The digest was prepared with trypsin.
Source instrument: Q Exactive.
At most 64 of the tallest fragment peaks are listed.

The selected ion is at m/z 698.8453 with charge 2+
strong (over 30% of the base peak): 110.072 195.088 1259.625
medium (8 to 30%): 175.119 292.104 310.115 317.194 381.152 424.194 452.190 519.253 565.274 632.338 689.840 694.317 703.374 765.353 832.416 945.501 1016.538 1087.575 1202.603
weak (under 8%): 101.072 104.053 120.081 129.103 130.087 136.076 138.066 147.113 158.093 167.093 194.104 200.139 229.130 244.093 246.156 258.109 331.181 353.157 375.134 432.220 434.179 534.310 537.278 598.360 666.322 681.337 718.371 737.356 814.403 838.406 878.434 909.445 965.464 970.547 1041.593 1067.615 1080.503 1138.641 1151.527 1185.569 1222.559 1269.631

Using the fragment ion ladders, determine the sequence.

For the precursor at m/z 698.8453 in charge state 2+, the neutral mass is 1395.676 Da.

With water plus a proton (19.018) as the starting point, the y ladder from the C-terminus reads:
y1 175.119: +156.101 = R
y2 246.156: +71.037 = A
y3 317.194: +71.038 = A
y4 432.220: +115.026 = D
y5 519.253: +87.033 = S
y6 632.338: +113.085 = L/I
y7 703.374: +71.036 = A
y8 832.416: +129.042 = E
y9 945.501: +113.085 = L/I
y10 1016.538: +71.037 = A
y11 1087.575: +71.037 = A
y12 1202.603: +115.028 = D
y13 1259.625: +57.022 = G
Going from the last y ion to the whole peptide (MH+): 137.06 = H

In the b series, reading runs from the N-terminus and begins at a proton (1.007):
b2 195.088: +194.081 = perhaps G + H (order unknown)
b3 310.115: +115.027 = D
b4 381.152: +71.037 = A
b5 452.190: +71.038 = A
b6 565.274: +113.084 = L/I
b7 694.317: +129.043 = E
b8 765.353: +71.036 = A
b9 878.434: +113.081 = L/I
b10 965.464: +87.030 = S
b11 1080.503: +115.039 = D
b12 1151.527: +71.024 = A
The last b ion falls 227.15 short of MH+ minus water, which corresponds to perhaps A + R, or K + V, or L/I + N, or Q + V (order unknown)

HGDAALEAISDAAR, calculated mass 1395.674 Da, is the peptide that was matched. These steps cannot tell L from I.

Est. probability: 99%
Ions assigned:
110.072  immonium H
158.093  y1-NH3
167.093  a2
175.119  y1
195.088  b2
229.130  y2-NH3
244.093  int(GDA)
246.156  y2
258.109  int(DAA)
292.104  b3-H2O
310.115  b3
317.194  y3
353.157  a4
381.152  b4
424.194  a5
432.220  y4
434.179  b5-H2O
452.190  b5
519.253  y5
537.278  a6
565.274  b6
632.338  y6
666.322  a7
689.840  prec-H2O++
694.317  b7
703.374  y7
737.356  a8
765.353  b8
814.403  y8-H2O
832.416  y8
878.434  b9
945.501  y9
965.464  b10
1016.538  y10
1080.503  b11
1087.575  y11
1151.527  b12
1185.569  y12-NH3
1202.603  y12
1259.625  y13